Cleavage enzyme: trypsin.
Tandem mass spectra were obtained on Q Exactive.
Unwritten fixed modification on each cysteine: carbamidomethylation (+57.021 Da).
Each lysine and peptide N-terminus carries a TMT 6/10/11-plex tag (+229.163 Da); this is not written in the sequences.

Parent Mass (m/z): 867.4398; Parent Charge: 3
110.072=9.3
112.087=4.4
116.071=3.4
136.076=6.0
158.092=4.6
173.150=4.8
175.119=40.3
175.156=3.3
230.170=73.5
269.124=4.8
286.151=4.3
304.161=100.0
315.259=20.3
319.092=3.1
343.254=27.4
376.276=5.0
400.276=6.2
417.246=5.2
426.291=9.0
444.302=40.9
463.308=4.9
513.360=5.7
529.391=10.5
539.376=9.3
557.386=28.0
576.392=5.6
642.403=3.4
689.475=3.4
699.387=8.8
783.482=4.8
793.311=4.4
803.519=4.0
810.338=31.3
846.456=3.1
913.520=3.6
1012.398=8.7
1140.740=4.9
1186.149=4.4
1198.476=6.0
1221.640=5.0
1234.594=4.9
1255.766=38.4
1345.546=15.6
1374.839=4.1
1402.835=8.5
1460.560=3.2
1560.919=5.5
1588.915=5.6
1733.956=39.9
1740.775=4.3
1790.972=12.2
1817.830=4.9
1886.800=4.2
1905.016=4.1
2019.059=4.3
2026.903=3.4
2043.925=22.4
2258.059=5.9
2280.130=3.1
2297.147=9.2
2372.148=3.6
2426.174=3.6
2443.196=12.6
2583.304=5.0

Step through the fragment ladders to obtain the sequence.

The precursor ion (m/z 867.4398, charge 3+) has a neutral mass of 2599.298 Da.

Reading from the C-terminal end, the y series starts at water plus a proton (19.018):
y1 175.119: +156.101 = R
y2 304.161: +129.042 = E
y? 810.338: +506.177 = unidentified residues
y? 1012.398: +202.060 = a gap, perhaps A + M, or D + S
y? 1198.476: +186.078 = W
y? 1345.546: +147.070 = F
y? 1460.560: +115.014 = D
y? 1817.830: +357.270 = K(+229.16)
y? 2043.925: +226.095 = a gap, perhaps E + P
y? 2258.059: +214.134 = a gap, perhaps L/I + T
From: last y ion; to: whole peptide (MH+); difference: 342.25 = L/I with the terminal +229.16

b series, reading in from the N-terminus, initial value a proton (1.007):
b1 343.254: +342.247 = L/I with the terminal +229.16
b2 444.302: +101.048 = T
b3 557.386: +113.084 = L/I
b5 783.482: +226.096 = a gap, perhaps E + P
b6 1140.740: +357.258 = K(+229.16)
b7 1255.766: +115.026 = D
b8 1402.835: +147.069 = F
b9 1588.915: +186.080 = W
b11 1790.972: +202.057 = a gap, perhaps D + S
b12 1905.016: +114.044 = N
b13 2019.059: +114.043 = N
b15 2297.147: +278.088 = a gap, perhaps D + Y, or M + M(+15.99)
b16 2426.174: +129.027 = E
Difference between MH+ less water and the last b ion: 156.12 = R

Result: LTL<226.096>KDFW<202.057>NN<278.088>ER, incomplete where a mass is shown. Each L may be isoleucine.

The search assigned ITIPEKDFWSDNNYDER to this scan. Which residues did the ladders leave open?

The gap of 226.096 is PE, calculated 226.095.
The gap of 202.057 is SD, calculated 202.059.
The gap of 278.088 is YD, calculated 278.090.
Its calculated mass is 2599.296 Da, and the precursor gives 2599.298.

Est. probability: 0.99
Fragment matches: [(175.119, "y1"), (304.161, "y2"), (810.338, "y6"), (1012.398, "y8"), (1198.476, "y9"), (1345.546, "y10"), (1460.560, "y11"), (1817.830, "y12"), (2043.925, "y14"), (2258.059, "y16"), (343.254, "b1"), (444.302, "b2"), (557.386, "b3"), (783.482, "b5"), (1140.740, "b6"), (1255.766, "b7"), (1402.835, "b8"), (1588.915, "b9"), (1790.972, "b11"), (1905.016, "b12"), (2019.059, "b13"), (2297.147, "b15"), (2426.174, "b16"), (158.092, "y1-17"), (286.151, "y2-18"), (793.311, "y6-17"), (2026.903, "y14-17"), (426.291, "b2-18"), (539.376, "b3-18"), (2280.130, "b15-17"), (315.259, "a1"), (529.391, "a3"), (1374.839, "a8"), (1560.919, "a9"), (699.387, "internal PEKD"), (846.456, "internal PEKDF"), (112.087, "immonium R-17"), (136.076, "immonium Y"), (230.170, "tag ion")]